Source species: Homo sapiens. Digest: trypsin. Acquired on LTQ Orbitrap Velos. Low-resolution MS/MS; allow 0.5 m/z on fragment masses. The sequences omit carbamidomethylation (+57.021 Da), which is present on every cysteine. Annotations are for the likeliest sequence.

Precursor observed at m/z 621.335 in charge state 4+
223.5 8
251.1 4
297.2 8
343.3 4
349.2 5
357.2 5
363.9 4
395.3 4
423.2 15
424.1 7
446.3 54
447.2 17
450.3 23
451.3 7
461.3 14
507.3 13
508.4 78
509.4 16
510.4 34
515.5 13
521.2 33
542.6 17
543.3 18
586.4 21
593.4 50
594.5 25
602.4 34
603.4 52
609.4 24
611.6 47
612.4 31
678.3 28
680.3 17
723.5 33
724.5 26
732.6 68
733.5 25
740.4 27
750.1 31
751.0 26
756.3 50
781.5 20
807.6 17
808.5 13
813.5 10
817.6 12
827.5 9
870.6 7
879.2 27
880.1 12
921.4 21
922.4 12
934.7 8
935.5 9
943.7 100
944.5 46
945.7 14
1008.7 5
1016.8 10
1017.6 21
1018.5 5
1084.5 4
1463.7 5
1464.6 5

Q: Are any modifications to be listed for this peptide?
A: Yes, as follows: a heavy SILAC label on R23.

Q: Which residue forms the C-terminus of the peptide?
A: Arginine, symbol R.

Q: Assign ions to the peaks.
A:
| m/z | ion |
|---|---|
| 450.3 | y4 |
| 781.5 | y14^2 |
| 1016.8 | y19^2 |
| 251.1 | b2 +LH |
| 508.4 | b5 +LSG |
| 921.4 | b9 |
| 461.3 | b9^2 |
| 602.4 | b12^2 +PNA |
| 1463.7 | b14 +LF |
| 732.6 | b14^2 |
| 879.2 | b17^2 +PPV |
| 943.7 | b18^2 +E |
| 603.4 | b6-H2O |
| 723.5 | b14-H2O^2 |
| 934.7 | b18-H2O^2 |
| 423.2 | a4 |
| 593.4 | b12-H2O^2 or a6 |
| 807.6 | b8 or y7-H2O |
| 509.4 | b5+i |
| 1464.6 | b14+i |

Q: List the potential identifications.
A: LHLSGIDANPNALFPPVEFPAPR[Label:13C(6)15N(4)] (prob. 0.98)

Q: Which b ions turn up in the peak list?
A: b2, b5, b9, b12, b14, b17 and b18.